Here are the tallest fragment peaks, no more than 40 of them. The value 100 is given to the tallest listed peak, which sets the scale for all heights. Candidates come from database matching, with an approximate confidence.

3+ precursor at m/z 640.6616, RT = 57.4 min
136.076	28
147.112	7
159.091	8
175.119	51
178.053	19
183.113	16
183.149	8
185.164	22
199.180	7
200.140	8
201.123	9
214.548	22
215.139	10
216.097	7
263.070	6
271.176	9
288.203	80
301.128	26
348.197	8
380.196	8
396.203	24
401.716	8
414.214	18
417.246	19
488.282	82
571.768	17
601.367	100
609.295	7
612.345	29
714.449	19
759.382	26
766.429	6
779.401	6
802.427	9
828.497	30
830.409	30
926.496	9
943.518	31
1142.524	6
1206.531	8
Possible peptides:
1. VLRNEM[+15.9949]AM[+15.9949]DNLLAEIR (firm)
Modified residues: oxidation on M6 and oxidation on M8 | Monoisotopic mass: 1918.9605 Da | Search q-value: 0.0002 | Measured neutral mass: 1918.963 Da | Residues the ladder does not order: V1-E5, A7-M8
Labelled peaks: 175.119 y1, 288.203 y2, 417.246 y3, 488.282 y4, 601.367 y5, 714.449 y6, 828.497 y7, 943.518 y8, 612.345 b5, 759.382 b6, 380.196 b6++, 1206.531 b10, 271.176 y2-NH3, 926.496 y8-NH3, 1142.524 b10-CH4SO, 185.164 a2, 263.070 int(M[+15.9949]D)

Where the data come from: Taxonomy: Dreissena polymorpha. Hemolymph centrifuged into hemocytes (Tri-reagent extraction) and plasma (acetone precipitation); short SDS-PAGE migration, single band, trypsin digestion; nanoLC C18 90 min gradient, Q Exactive HF data-dependent Top20, spectral counting. The enzyme used for digestion was trypsin. The spectra were recorded on Q Exactive HF.